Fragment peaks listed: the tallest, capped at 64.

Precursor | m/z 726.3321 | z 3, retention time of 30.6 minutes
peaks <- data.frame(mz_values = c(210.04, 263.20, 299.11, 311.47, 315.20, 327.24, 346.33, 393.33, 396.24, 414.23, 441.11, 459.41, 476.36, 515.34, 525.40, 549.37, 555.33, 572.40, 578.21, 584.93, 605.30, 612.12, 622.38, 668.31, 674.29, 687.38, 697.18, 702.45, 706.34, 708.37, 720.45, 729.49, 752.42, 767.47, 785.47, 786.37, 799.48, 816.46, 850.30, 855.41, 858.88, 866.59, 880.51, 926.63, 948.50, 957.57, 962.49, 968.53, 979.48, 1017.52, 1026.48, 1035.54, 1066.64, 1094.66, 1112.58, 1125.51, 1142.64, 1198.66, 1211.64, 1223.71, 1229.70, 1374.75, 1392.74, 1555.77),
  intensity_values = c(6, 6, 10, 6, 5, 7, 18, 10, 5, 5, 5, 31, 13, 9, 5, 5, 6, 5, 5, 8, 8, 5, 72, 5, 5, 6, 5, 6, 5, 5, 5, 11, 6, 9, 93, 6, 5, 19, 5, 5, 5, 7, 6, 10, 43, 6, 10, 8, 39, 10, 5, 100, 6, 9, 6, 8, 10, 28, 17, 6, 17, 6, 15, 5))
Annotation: 1035.54 is y(8), 785.47 is y(6), 622.38 is y(5), 948.50 is y(7), 979.48 is b(8), 459.41 is y(4), 1198.66 is y(9), 816.46 is b(7), 346.33 is y(3), 1211.64 is b(10)-H2O, 1229.70 is b(10), 1392.74 is b(11), 729.49 is y(11)-H2O++, 962.49 is b(8)-NH3, 393.33 is y(6)++, 1017.52 is y(8)-H2O, 1142.64 is b(9), 767.47 is y(6)-H2O, 605.30 is y(5)-NH3, 786.37 is y(6) isotope, 1374.75 is b(11)-H2O, 702.45 is b(6), 1555.77 is b(12), 697.18 is b(11)++, 720.45 is parent-H2O+++, 799.48 is b(7)-NH3
Call: VKETEDNYYSYYYLNGR
Conf.: confident
Alternative assignments: none
Modifications: none
Molecular formula: C99H137N23O33
Calculated monoisotopic mass: 2175.9749 Da
Matched intensity: 71%
Bond coverage: 9 of 16

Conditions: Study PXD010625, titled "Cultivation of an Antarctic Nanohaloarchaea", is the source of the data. Conditions of this sample: run type: fraction series; organism: Candidatus Nanohaloarchaeum antarcticus with Halorubrum lacusprofundi (enrichment co-culture); material: cells (whole cell protein extract); extract: SDS-PAGE gel slice, in-gel trypsin digest; fraction: gel slice 175-315 kDa. The proteins had been digested by trypsin. Recorded on Orbitrap Fusion Lumos. Fragment masses are of low resolution, good to about 0.5 m/z.